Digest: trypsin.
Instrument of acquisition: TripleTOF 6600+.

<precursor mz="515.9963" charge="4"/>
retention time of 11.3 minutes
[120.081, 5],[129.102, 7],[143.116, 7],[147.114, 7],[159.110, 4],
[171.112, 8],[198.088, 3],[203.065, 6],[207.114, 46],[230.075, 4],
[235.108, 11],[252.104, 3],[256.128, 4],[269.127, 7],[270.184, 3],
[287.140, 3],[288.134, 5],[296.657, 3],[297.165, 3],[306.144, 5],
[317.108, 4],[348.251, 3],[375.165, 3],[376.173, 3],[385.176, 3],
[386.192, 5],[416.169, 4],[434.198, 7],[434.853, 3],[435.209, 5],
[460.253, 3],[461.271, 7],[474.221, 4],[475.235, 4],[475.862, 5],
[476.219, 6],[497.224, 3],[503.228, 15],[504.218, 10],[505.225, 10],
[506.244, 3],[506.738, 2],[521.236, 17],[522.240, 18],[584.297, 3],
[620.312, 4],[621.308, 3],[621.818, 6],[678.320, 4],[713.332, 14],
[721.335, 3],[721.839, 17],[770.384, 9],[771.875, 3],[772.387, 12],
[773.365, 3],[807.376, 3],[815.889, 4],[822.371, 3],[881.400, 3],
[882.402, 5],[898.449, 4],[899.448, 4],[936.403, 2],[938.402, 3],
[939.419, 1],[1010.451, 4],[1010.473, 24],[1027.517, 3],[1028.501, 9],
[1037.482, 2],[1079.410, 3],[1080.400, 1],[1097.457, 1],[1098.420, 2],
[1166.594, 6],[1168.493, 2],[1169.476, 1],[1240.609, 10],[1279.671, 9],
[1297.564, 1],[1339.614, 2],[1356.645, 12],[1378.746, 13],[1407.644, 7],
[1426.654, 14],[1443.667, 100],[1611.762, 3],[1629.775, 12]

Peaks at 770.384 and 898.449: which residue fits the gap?
A difference of 128.065 is observed; it matches glutamine (Q), residue mass 128.059.

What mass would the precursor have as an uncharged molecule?
2059.956 Da, from (m/z − 1.00728) × 4.

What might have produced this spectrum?
SFAQSVSDNVQQGHDDAKK
Probability: 0.99

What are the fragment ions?
207.114 -> a2+, 521.236 -> b5+, 503.228 -> b5-H2O+, 235.108 -> b2+, 504.218 -> b5-NH3+, 770.384 -> y7+, 129.102 -> y1-H2O+, 434.198 -> b4+, 461.271 -> y4+, 147.114 -> y1+, 288.134 -> b3-H2O+, 120.081 -> immonium F, 306.144 -> b3+, 899.448 -> y8+ 13C, 620.312 -> b6+, 898.449 -> y8+, 317.108 -> internal SDN, 721.335 -> y13++, 822.371 -> b8+, 881.400 -> y8-NH3+, 936.403 -> b9+

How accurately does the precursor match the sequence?
The m/z calculates to 515.9963, so the error is +0.1 ppm.

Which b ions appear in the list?
b2, b3, b4, b5, b6, b8 and b9.